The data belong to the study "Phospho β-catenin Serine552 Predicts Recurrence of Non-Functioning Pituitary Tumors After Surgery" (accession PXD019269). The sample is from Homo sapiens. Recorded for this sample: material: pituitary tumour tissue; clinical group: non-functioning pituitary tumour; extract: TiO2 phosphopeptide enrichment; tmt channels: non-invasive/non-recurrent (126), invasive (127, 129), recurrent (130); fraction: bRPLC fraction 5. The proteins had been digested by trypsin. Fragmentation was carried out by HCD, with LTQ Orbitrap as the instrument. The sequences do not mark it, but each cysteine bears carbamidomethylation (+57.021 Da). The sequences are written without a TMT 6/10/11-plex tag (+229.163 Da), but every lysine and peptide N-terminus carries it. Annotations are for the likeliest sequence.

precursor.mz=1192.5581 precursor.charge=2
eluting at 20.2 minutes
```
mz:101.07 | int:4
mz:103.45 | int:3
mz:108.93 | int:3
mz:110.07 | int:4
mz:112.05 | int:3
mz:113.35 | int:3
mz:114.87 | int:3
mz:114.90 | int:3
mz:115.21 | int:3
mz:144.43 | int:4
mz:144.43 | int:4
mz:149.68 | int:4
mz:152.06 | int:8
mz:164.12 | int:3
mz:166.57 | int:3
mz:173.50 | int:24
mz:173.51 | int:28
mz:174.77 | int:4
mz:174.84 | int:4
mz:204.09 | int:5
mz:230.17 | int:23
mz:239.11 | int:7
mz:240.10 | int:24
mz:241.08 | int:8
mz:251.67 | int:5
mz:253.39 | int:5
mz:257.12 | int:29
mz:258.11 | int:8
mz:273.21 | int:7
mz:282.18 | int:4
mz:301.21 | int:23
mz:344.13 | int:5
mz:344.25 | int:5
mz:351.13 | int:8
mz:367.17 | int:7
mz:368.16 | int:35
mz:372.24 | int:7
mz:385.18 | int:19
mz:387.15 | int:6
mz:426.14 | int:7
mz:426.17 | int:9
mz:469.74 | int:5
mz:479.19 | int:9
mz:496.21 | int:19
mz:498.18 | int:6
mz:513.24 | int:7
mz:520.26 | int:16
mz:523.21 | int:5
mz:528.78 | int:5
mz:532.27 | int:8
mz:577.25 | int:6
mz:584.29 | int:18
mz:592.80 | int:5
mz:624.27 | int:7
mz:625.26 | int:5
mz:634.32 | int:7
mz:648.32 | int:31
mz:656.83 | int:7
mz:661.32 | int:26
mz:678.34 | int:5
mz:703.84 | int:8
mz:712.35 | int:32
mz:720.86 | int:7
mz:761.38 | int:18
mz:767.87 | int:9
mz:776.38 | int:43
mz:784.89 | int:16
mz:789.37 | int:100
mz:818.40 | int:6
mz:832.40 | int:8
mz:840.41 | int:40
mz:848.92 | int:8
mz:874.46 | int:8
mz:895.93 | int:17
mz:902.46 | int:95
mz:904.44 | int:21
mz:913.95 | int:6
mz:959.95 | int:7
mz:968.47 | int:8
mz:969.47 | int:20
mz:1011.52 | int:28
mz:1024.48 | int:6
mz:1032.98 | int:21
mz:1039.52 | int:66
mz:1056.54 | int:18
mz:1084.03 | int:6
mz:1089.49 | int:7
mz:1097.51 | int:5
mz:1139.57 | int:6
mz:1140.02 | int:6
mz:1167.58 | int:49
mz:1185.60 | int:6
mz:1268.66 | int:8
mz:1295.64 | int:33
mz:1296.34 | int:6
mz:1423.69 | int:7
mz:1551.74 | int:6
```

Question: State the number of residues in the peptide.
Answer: 18 residues.

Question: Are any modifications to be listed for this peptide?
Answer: None.

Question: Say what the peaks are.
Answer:
  577.25 y5
  301.21 b1
  372.24 b2
  532.27 b3
  661.32 b4
  789.37 b5
  902.46 b6
  1039.52 b7
  1167.58 b8
  1295.64 b9
  648.32 b9^2
  1423.69 b10
  712.35 b10^2
  1551.74 b11
  776.38 b11^2
  840.41 b12^2
  904.44 b13^2
  968.47 b14^2
  1032.98 b15^2
  1097.51 b16^2
  703.84 b10-NH3^2
  767.87 b11-NH3^2
  895.93 b13-NH3^2
  959.95 b14-NH3^2
  1024.48 b15-NH3^2
  273.21 a1
  344.25 a2
  761.38 a5
  874.46 a6
  1011.52 a7
  1139.57 a8
  240.10 internal-EQ-H2O
  257.12 internal-QQ
  258.11 internal-EQ
  385.18 internal-QQQ
  387.15 internal-QEE
  513.24 internal-QQQQ
  101.07 imm Q
  110.07 imm H
  230.17 intact tag

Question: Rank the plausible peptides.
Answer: AACEQLHQQQQQQQEETA (near certain, 99%)

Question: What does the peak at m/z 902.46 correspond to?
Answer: Peak at m/z 902.46, assigned b6: the first 6 residues (AACEQL), charge 1+.